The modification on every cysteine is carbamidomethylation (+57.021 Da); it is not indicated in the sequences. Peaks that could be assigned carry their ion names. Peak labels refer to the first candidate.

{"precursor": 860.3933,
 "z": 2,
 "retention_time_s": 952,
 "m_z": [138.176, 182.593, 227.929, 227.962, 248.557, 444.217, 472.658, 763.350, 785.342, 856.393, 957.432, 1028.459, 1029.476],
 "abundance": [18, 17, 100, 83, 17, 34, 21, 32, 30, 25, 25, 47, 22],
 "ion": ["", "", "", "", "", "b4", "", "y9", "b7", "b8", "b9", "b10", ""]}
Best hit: SREAPEDATAGTGTQAAS (confidence 90%)
Mods: none | Protein: Dihydropyrimidinase isoform X1 (Dpys, A0AAX6TC16) | Measured neutral mass: 1718.772 Da

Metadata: The study covers Mus musculus and Heterocephalus glaber. Experimental condition: extract: in-gel tryptic digest. Protease used: trypsin. Run on Orbitrap Exploris 480, fragmented with HCD.